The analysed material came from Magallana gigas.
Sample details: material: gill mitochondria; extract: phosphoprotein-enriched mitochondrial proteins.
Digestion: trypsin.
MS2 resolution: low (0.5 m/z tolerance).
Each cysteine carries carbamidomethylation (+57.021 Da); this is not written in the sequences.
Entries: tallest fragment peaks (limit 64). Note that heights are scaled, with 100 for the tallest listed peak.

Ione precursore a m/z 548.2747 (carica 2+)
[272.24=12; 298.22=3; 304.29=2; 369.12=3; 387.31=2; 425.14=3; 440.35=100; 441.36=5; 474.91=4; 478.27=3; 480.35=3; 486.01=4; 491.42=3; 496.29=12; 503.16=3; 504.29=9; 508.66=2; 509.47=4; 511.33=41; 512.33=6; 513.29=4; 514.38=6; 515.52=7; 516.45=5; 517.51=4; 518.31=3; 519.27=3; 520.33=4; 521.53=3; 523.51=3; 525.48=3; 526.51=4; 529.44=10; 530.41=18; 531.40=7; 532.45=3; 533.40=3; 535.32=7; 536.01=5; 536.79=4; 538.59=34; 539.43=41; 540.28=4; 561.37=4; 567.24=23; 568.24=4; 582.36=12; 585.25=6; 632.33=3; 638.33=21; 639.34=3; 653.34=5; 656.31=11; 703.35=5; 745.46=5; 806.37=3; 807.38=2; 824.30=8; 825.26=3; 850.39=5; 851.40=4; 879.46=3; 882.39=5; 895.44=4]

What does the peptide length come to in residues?
Residue count: 11.

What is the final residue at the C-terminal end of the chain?
Arginine, i.e. R.

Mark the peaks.
440.35 (y4+), 511.33 (y5+), 539.43 (precursor-H2O++), 567.24 (b6-H2O+), 638.33 (b7-H2O+), 496.29 (b5-H2O+), 272.24 (y2+), 582.36 (y6+), 656.31 (b7+), 824.30 (b9+), 585.25 (b6+), 512.33 (y5+ M+1), 441.36 (y4+ M+1), 653.34 (y7+), 568.24 (b6-H2O+ M+1), 639.34 (b7-H2O+ M+1), 806.37 (b9-H2O+), 879.46 (y9+), 425.14 (b4-H2O+), 825.26 (b9+ M+1)

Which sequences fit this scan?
{"ESPEAAAPAPR": 0.99}

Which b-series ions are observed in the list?
b6, b7 and b9.

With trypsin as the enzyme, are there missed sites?
No site was missed.

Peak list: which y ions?
y2, y4, y5, y6, y7 and y9.

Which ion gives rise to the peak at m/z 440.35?
For m/z 440.35, the assignment is y4+: the last 4 residues (PAPR), charge 1+.